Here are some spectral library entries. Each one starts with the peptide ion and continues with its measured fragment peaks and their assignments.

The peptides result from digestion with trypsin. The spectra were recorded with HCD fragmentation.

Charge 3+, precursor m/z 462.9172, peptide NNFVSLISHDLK
142.061;4
147.113;37 (y1)
154.132;3
157.133;7
159.077;5
159.091;9
167.056;10
167.080;7
169.133;4
173.128;28
175.119;12
176.207;4
184.071;18
187.071;4
187.108;6
195.040;12
195.077;6
197.128;5
199.180;7
201.123;26
212.066;8 (b2-NH3)
212.102;5
219.149;24
223.063;10
223.108;10
225.098;10
228.134;6
229.093;10 (b2)
234.123;6
247.144;6
253.093;9
259.075;6
260.197;45 (y2)
272.102;21
277.290;4
282.180;5
294.180;8
299.061;11
300.163;6 (y5^2)
312.155;5
314.113;8
316.164;6
327.138;5
340.125;28 (internal SHD)
341.015;9
342.110;8
355.073;7
359.028;100
359.130;5
375.226;5 (y3)
407.263;7
414.189;7
429.091;34
453.211;22 (internal ISHD)
456.762;24 (y8^2)
512.284;11 (y4)
566.299;6
568.317;6
595.301;10
599.317;61 (y5)
599.766;5
653.332;11
655.354;34
673.389;8
697.434;7
709.376;10
712.401;47 (y6)
744.422;6
768.432;7
781.226;7
781.377;7
824.400;9
825.486;7 (y7)
912.516;31 (y8)
913.520;31 (y8 13C)
How sure: almost certain, 99%

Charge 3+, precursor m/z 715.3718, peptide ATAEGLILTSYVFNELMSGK
145.097;13 (a2)
147.113;5 (y1)
151.592;2
153.066;3
155.081;16 (b2-H2O)
163.864;2
171.113;3 (internal GL)
173.093;22 (b2)
199.180;4
201.086;6 (internal AE)
201.123;4
204.134;22 (y2)
215.140;4 (internal LT)
219.149;5
223.107;6
226.118;17 (b3-H2O)
235.145;4
244.094;7 (internal NE)
255.534;3
258.108;12 (internal AEG)
262.118;12 (internal FN)
284.164;4
284.198;5 (internal GLI)
291.166;44 (y3)
300.155;4 (internal EGL)
302.136;5 (internal TAE)
337.125;24
343.197;6
346.180;3
353.540;3
355.227;3
357.177;6 (internal NEL)
367.237;3
371.193;6 (internal AEGL)
391.161;21 (internal FNE)
402.137;7
422.207;32 (y4)
426.746;4
429.312;5
454.230;4
456.284;4
461.264;3
461.756;4
484.276;6
498.265;3
504.245;4 (y9-NH3^2)
515.284;12 (a6)
525.267;20 (b6-H2O)
535.293;19 (y5)
543.276;23 (b6)
567.319;4
611.335;4
638.352;14 (b7-H2O)
646.324;4 (y6-H2O)
656.360;29 (b7)
664.335;16 (y6)
751.439;12 (b8-H2O)
769.444;5 (b8)
778.376;47 (y7)
907.435;5 (y8-H2O)
908.421;6 (y8-NH3)
921.511;12
925.444;100 (y8)
1024.509;35 (y9)
1046.069;4
1187.572;17 (y10)
1274.621;6 (y11)
1376.666;7
How sure: almost certain, 99%

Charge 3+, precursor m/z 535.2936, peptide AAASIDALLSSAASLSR
141.066;2 (internal AS-H2O)
143.082;30 (b2)
147.112;3
149.045;5
151.084;2
152.204;2
157.061;4
158.618;2
159.076;6 (internal AS)
167.056;7
169.097;4
173.129;5 (internal SI-CO)
175.119;16 (y1)
177.113;2
183.113;5 (internal SI-H2O)
185.129;2 (internal AL)
187.072;2 (internal DA)
201.123;6 (internal SI)
211.109;3
212.103;3 (internal AAS-H2O)
212.316;2
214.118;11 (b3)
214.138;3
225.043;3
228.098;3
229.118;4 (internal ID)
230.115;2 (internal AAS)
239.094;11
245.125;11 (y2-NH3)
248.162;3
249.327;3
262.152;5 (y2)
270.146;3
283.141;3 (b4-H2O)
298.142;3 (internal SID-H2O)
299.062;60
300.155;20 (internal IDA)
304.617;3
316.152;7 (internal SID)
325.186;4
327.132;5
340.039;3
344.977;3
358.209;4 (y3-NH3)
359.030;6
369.178;12
371.191;5
375.237;6 (y3)
387.188;19 (internal ASID)
396.225;4 (b5-H2O)
415.038;17
415.237;4
440.216;13
462.268;57 (y4)
493.241;5
500.277;4
511.253;14 (b6-H2O)
515.295;4 (y5-H2O)
517.367;4
533.305;63 (y5)
550.226;3
553.302;6
571.310;4
582.291;11 (b7-H2O)
600.303;14 (b7)
604.340;43 (y6)
616.373;3
624.332;5
641.296;4
673.358;6 (y7-H2O)
691.372;51 (y7)
695.374;5 (b8-H2O)
713.381;12 (b8)
729.389;3
742.382;5
760.395;7 (y8-H2O)
778.404;100 (y8)
788.374;5
855.465;4
873.479;12 (y9-H2O)
891.484;34 (y9)
924.188;4
1004.563;3 (y10)
How sure: almost certain, 99%

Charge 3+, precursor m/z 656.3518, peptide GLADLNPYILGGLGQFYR
143.118;32 (a2)
158.092;1 (y1-NH3)
171.113;22 (b2)
175.119;10 (y1)
186.087;5 (internal GQ)
187.072;1 (internal AD)
199.180;1
201.123;1
212.103;1 (internal NP)
228.134;9 (internal LN)
233.129;10 (internal PY-CO)
242.149;5 (b3)
261.124;11 (internal PY)
285.155;2 (internal GGLG)
300.155;1 (internal LAD)
313.118;1
313.223;3
321.156;3 (y2-NH3)
338.182;7 (y2)
341.181;1
343.162;3 (internal DLN)
346.214;1
353.217;1
357.177;3 (b4)
374.207;10 (internal PYI)
375.167;6 (internal NPY)
392.211;1 (y6^2)
396.187;1
408.717;4
414.201;3 (internal ADLN)
425.238;3
431.230;2
442.266;3 (a5)
454.193;1
468.225;4 (y3-NH3)
470.265;5 (b5)
471.224;4
485.251;12 (y3)
488.248;4 (internal LNPY)
495.296;1
505.777;1 (y9^2)
516.318;1
539.285;3
556.310;3 (a6)
560.283;1
566.295;3 (b6-H2O)
567.275;8 (b6-NH3)
584.305;15 (b6)
596.289;1
601.333;3 (internal PYILGG)
603.285;1
613.310;11 (y4)
617.294;1
629.297;2
646.322;3
653.306;4 (y5-NH3)
658.371;1
664.329;3 (b7-NH3)
670.330;65 (y5)
673.359;1
674.321;3
674.422;3
681.357;5 (b7)
684.371;1
692.377;1 (y12^2)
697.397;1
730.378;3
770.368;2
783.415;10 (y6)
787.400;2
826.414;1 (b8-H2O)
827.393;7 (b8-NH3)
840.435;26 (y7)
844.421;13 (b8)
880.431;5 (y8-NH3)
897.306;2
897.457;100 (y8)
912.485;1
929.510;1 (a9)
939.498;3 (b9-H2O)
940.483;4 (b9-NH3)
957.503;14 (b9)
1010.541;43 (y9)
1123.626;14 (y10)
1184.634;3 (b12)
1286.665;2
1383.749;8 (y12)
1386.727;1
How sure: almost certain, 99%